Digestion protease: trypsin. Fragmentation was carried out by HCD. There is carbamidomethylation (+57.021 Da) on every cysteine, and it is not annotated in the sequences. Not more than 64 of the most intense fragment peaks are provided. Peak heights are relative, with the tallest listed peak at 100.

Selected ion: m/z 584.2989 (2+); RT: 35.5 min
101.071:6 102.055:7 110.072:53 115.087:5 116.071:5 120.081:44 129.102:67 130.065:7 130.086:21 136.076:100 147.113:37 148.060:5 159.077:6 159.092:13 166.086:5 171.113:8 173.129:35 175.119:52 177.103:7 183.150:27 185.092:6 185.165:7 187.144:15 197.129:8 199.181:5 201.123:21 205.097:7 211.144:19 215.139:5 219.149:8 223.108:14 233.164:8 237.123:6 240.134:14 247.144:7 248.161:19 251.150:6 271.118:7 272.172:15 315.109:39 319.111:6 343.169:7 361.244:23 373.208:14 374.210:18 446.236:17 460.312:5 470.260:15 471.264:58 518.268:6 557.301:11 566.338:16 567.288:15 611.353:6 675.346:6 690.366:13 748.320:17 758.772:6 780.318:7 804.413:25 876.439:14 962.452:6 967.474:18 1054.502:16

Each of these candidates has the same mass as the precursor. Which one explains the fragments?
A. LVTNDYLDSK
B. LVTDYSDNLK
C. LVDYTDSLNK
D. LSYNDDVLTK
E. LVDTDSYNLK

D

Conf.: very high, 99%
Annotated peaks: 129.102: y1-H2O | 130.086: y1-NH3 | 136.076: Imm-Y | 147.113: y1 | 173.129: a2 | 201.123: b2 | 248.161: y2 | 361.244: y3 | 460.312: y4 | 690.366: y6 | 804.413: y7 | 967.474: y8 | 1054.502: y9